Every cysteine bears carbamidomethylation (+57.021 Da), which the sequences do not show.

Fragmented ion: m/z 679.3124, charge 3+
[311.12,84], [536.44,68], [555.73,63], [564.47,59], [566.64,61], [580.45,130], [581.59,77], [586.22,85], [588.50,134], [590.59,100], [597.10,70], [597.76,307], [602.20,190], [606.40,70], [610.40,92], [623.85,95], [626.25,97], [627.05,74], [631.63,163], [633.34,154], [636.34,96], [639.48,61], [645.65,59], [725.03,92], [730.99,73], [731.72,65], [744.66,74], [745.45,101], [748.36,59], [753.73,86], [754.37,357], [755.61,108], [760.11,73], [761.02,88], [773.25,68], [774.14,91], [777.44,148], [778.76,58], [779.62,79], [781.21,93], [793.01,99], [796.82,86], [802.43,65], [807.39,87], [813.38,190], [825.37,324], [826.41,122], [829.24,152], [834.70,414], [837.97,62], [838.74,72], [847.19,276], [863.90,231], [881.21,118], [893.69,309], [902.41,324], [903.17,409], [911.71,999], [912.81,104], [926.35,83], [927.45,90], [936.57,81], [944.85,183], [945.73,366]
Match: TIEWLDHNTTAAKDEYE
Match confidence: 0.99
Also possible: none close
Mods: none; Elemental formula: C89H130N22O33; Matched intensity: 32%; Bond coverage: 8 of 16; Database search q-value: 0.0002; Species: Schizosaccharomyces pombe; Neutral mass: 2034.915 Da
Peak identities: 311.12 y2, 754.37 y6, 825.37 y7, 926.35 y8, 753.73 y13 2+, 847.19 y14 2+, 911.71 y15 2+, 555.73 b9 2+, 606.40 b10 2+, 863.90 b15 2+, 944.85 b16 2+, 807.39 y7-H2O, 826.41 y7 iso1

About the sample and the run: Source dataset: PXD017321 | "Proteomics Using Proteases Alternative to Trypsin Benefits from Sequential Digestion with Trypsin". The biological source of the sample is Schizosaccharomyces pombe OY26. Recorded for this sample: strain: oy26; material: whole cell lysate; extract: in-gel digest with GluC. Digest: Glu-C. MS/MS on LTQ Orbitrap Elite, fragmentation by CID. Fragment tolerance: 0.5 m/z.